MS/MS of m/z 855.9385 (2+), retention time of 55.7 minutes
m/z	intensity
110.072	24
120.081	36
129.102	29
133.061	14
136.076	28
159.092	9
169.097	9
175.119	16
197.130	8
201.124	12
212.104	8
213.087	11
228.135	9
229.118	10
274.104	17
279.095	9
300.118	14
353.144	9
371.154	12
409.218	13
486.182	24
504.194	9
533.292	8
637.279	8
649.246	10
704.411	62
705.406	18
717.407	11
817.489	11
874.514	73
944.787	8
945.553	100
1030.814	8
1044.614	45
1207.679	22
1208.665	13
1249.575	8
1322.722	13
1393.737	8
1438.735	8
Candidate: ETSADYVAGLPVVSFR
Assignment confidence: confident
Chemical formula: C77H119N19O25
Calculated monoisotopic mass: 1709.8625 Da
Explained intensity: 72%
Bonds covered: 10 of 15
Measured neutral mass: 1709.862 Da
What each peak is:
175.119	y(1)
409.218	y(3)
704.411	y(6)
817.489	y(7)
874.514	y(8)
945.553	y(9)
1044.614	y(10)
1207.679	y(11)
1322.722	y(12)
1393.737	y(13)
504.194	b(5)
213.087	b(2)-18
300.118	b(3)-18
371.154	b(4)-18
486.182	b(5)-18
649.246	b(6)-18
197.130	internal-PV
228.135	internal-VAG
274.104	internal-SAD
279.095	internal-DY
120.081	F immonium
136.076	Y immonium

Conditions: Digestion protease: trypsin. Mass spectrometer: Q Exactive. Fragmentation method: HCD.